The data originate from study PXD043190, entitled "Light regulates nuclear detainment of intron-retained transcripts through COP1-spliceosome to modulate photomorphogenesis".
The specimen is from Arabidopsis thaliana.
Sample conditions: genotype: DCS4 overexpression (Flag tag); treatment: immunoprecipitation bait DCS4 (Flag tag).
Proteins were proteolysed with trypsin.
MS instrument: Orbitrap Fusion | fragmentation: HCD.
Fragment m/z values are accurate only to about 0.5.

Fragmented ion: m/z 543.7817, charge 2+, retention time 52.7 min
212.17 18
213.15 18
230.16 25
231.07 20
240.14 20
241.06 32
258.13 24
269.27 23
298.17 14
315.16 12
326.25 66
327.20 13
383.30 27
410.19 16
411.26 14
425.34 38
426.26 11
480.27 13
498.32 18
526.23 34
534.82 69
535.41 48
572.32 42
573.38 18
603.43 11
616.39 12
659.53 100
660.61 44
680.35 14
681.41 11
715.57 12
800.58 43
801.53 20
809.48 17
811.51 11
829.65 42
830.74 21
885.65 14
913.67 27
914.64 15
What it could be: {"QEGLSFVGLH": "high, 99%"}
Elemental formula: C49H75N13O15
Calculated mass: 1085.5506 Da
Cleavages seen: 7 of 9
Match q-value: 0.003
Precursor neutral mass: 1085.549 Da
Residues the ladder does not order: Q1-E2, L9-H10
Fragment annotation:
212.17 18 none
213.15 18 none
230.16 25 a2
231.07 20 none
240.14 20 b2-H2O
241.06 32 b2-NH3
258.13 24 b2
269.27 23 y2
298.17 14 b3-NH3
315.16 12 b3
326.25 66 y3
327.20 13 none
383.30 27 none
410.19 16 b4-H2O
411.26 14 none
425.34 38 y4
426.26 11 y4 13C
480.27 13 none
498.32 18 b5-NH3
526.23 34 none
534.82 69 precursor-H2O++
535.41 48 none
572.32 42 y5
573.38 18 y5 13C
603.43 11 none
616.39 12 none
659.53 100 y6
660.61 44 y6 13C
680.35 14 none
681.41 11 none
715.57 12 none
800.58 43 none
801.53 20 none
809.48 17 none
811.51 11 y8-H2O
829.65 42 y8
830.74 21 y8 13C
885.65 14 none
913.67 27 b9-H2O
914.64 15 b9-H2O 13C